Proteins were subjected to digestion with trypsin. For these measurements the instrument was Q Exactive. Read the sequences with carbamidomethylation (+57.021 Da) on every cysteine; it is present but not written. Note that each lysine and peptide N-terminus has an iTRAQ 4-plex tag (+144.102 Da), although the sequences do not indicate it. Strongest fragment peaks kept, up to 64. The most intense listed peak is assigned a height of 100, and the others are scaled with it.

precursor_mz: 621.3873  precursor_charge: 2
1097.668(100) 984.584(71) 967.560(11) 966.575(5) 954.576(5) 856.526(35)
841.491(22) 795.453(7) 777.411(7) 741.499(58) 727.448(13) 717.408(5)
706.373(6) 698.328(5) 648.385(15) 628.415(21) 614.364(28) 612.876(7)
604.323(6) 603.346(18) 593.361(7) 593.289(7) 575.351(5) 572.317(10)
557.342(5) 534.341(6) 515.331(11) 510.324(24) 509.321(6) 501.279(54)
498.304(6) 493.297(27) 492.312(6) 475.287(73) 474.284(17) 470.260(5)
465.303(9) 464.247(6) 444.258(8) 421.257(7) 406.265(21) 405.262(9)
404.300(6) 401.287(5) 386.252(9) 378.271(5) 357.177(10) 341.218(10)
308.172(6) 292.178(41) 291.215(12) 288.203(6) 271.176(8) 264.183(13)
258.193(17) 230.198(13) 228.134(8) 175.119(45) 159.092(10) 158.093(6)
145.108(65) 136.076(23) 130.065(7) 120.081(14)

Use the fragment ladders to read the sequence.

Taking the precursor at m/z 621.3873 with its charge of 2+, we get a neutral mass of 1240.760 Da.

The y ions, taken from the C-terminus, build up from water plus a proton (19.018):
y1 175.119: +156.101 = R
y2 288.203: +113.084 = L/I
y3 401.287: +113.084 = L/I
y4 515.331: +114.044 = N
y5 628.415: +113.084 = L/I
y6 741.499: +113.084 = L/I
y7 856.526: +115.027 = D
y8 984.584: +128.058 = Q
MH+ minus the last y ion: 257.18 = L/I with the terminal +144.10

b ladder as read from the N-terminus, with a proton (1.007) as the base:
b1 258.193: +257.186 = L/I with the terminal +144.10
b2 386.252: +128.059 = Q
b3 501.279: +115.027 = D
b4 614.364: +113.085 = L/I
b5 727.448: +113.084 = L/I
b6 841.491: +114.043 = N
b7 954.576: +113.085 = L/I
Remaining mass between the last b ion and MH+ - H2O: 269.18 = a gap that fits L/I + R (order open)

Peptide: LQDIINILR | calculated mass: 1240.763 Da. The mass differences alone cannot distinguish L from I.

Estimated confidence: firm, 99%
Explained peaks: 145.108 is whole tag | 158.093 is y1-NH3 | 175.119 is y1 | 228.134 is int(IN) | 230.198 is a1 | 258.193 is b1 | 271.176 is y2-NH3 | 288.203 is y2 | 341.218 is int(IIN) | 357.177 is int(QDI) | 386.252 is b2 | 401.287 is y3 | 470.260 is int(QDII) | 498.304 is y4-NH3 | 501.279 is b3 | 515.331 is y4 | 612.876 is prec-NH3++ | 614.364 is b4 | 628.415 is y5 | 727.448 is b5 | 741.499 is y6 | 841.491 is b6 | 856.526 is y7 | 954.576 is b7 | 966.575 is y8-H2O | 967.560 is y8-NH3 | 984.584 is y8